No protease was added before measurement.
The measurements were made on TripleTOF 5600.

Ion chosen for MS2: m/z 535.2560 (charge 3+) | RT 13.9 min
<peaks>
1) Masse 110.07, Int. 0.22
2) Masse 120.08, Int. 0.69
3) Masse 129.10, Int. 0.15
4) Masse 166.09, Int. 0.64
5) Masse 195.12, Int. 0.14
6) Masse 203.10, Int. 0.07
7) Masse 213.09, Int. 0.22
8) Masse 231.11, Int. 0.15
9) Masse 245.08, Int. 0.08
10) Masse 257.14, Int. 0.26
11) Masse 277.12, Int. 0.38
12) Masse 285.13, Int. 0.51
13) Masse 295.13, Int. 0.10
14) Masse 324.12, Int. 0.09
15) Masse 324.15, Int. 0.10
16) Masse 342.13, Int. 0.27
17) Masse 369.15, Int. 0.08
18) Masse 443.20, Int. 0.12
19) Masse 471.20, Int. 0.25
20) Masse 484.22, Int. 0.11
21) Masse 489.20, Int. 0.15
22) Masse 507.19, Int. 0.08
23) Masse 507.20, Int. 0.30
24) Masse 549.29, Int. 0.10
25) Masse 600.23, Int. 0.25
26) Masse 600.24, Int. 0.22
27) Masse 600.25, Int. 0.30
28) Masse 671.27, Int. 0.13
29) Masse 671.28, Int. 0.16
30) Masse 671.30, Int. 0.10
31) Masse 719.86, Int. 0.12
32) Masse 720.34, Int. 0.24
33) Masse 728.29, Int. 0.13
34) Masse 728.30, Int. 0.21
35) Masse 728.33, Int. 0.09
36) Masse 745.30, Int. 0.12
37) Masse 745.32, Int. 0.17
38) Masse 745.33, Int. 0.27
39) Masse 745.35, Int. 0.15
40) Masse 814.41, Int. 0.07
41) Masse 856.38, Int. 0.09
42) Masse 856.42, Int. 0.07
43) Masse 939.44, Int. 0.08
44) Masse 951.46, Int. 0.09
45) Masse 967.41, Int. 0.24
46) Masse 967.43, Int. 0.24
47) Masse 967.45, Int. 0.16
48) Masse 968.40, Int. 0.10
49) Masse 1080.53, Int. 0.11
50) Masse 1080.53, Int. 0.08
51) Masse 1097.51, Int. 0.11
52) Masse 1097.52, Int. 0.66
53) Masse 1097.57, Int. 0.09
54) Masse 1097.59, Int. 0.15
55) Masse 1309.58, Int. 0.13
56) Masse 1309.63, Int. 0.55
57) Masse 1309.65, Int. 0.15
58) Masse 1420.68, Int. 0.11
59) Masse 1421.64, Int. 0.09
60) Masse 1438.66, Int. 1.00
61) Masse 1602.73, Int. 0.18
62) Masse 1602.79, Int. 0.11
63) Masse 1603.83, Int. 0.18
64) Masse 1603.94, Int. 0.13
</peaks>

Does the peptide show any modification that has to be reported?
No, nothing to report.

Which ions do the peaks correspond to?
166.09 is y(1), 295.13 is y(2), 507.20 is y(4), 285.13 is b(2), 471.20 is b(4), 600.24 is b(5), 671.28 is b(6), 728.30 is b(7), 856.38 is b(8), 1097.52 is b(10), 1309.63 is b(12), 1438.66 is b(13), 277.12 is y(2)-H2O, 489.20 is y(4)-H2O, 324.15 is b(3)-H2O, 951.46 is b(9)-H2O, 1080.53 is b(10)-NH3, 1420.68 is b(13)-H2O, 1421.64 is b(13)-NH3, 257.14 is a(2), 213.09 is internal-PD, 120.08 is imm(F)

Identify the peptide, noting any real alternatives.
1. HFGEEAGKIQPDEF	0.90

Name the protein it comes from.
Disheveled-associated activator of morphogenesis 1 (DAAM1, Q9Y4D1), residues 959 to 972.

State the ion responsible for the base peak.
The ion b(13) gives the peak at m/z 1438.66; it corresponds to the first 13 residues (HFGEEAGKIQPDE), charge 1+.

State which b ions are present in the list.
b2, b4, b5, b6, b7, b8, b10, b12 and b13.

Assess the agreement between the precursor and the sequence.
Theoretical m/z = 535.2511, thus error = +9.2 ppm.